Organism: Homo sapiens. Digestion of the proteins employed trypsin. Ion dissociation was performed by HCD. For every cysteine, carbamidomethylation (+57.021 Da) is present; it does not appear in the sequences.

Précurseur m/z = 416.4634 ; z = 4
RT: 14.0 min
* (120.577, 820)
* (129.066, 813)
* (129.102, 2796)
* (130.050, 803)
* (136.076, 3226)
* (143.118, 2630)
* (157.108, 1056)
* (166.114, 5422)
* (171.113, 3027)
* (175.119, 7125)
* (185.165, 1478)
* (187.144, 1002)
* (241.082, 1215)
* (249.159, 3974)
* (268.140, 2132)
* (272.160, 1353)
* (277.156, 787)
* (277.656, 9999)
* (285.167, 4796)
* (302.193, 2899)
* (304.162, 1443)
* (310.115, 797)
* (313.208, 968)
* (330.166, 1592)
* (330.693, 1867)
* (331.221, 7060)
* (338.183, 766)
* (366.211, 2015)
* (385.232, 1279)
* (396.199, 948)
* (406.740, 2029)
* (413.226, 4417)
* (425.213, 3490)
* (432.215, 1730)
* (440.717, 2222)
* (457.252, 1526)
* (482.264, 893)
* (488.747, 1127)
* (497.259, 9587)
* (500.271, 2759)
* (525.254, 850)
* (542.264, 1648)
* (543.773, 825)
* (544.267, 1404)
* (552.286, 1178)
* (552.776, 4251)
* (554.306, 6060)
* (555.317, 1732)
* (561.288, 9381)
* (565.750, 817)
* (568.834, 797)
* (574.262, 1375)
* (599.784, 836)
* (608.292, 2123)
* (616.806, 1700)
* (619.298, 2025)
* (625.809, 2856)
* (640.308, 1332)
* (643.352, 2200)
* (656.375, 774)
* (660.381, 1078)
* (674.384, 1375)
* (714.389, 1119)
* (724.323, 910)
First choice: RQQEQLRYEQER - 0.99
Formula: C68H111N25O24
Calculated monoisotopic mass: 1661.8234 Da
Explained intensity: 40%
Protein: Scaffold attachment factor B2 (SAFB2, Q14151)
Protein positions: 714-725
Observed mass: 1661.824 Da
Peaks accounted for:
Y immonium	136.08
y1-18	157.11
y1	175.12
b2-17	268.14
b2	285.17
y2	304.16
a3	385.23
b3-17	396.20
b3	413.23
y6(2+)	440.72
y7-17(2+)	488.75
y7(2+)	497.26
b4	542.26
y8-18(2+)	552.29
y8-17(2+)	552.78
y8(2+)	561.29
y9-18(2+)	616.81
y9(2+)	625.81
y5	724.32